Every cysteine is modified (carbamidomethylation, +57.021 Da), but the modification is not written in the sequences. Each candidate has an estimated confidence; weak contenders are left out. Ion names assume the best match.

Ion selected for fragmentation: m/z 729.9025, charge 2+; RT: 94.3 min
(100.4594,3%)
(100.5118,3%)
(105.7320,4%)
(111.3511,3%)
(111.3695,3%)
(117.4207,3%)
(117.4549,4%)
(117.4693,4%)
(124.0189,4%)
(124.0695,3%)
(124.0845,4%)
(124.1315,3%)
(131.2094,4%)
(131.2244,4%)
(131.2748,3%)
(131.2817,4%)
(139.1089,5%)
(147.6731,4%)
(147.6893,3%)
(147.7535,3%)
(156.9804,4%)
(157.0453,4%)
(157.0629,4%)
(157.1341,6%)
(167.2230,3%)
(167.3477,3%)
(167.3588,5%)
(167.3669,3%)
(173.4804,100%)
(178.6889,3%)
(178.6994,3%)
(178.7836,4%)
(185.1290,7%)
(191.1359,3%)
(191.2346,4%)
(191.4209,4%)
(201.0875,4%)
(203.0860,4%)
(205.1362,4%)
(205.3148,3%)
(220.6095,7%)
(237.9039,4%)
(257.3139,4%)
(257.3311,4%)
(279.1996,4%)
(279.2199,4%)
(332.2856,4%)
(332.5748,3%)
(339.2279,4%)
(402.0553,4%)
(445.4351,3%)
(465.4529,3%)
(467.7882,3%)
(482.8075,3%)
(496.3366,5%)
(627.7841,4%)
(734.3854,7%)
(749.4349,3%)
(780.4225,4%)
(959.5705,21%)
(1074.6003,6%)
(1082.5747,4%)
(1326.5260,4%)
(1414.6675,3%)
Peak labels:
* 157.1341 = a2
* 185.1290 = b2
* 749.4349 = y6
* 959.5705 = y8
* 1074.6003 = y9
Best candidate: ALAEDPLFSQVLR 0.90
Chemical formula: C66H107N17O20; Matched intensity: 12%; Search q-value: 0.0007; Organism: Nitratidesulfovibrio vulgaris; Precursor neutral mass: 1457.790 Da

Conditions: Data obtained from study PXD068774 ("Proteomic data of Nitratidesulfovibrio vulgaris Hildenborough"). Sample origin: Nitratidesulfovibrio vulgaris str. Hildenborough. Cell pellets freeze-thaw lysed, deoxycholate, DTT/IAA, in-solution trypsin digestion, BSA spike, C18 ziptip desalting; nanoLC C18 120-min gradient, Orbitrap Fusion positive mode, CID MS2 in ion trap, label-free. Recorded for this sample: strain: Hildenborough DSM 644; material: whole cell pellet; treatment: no sulfamethoxazole; dose: 0 µM; medium: hydrogen, acetate, sulfate; time: day 31, late stationary phase; extract: tryptic digest of crude extract. Protease: trypsin. The peptide ions were fragmented by HCD; the mass spectrometer was Orbitrap Fusion.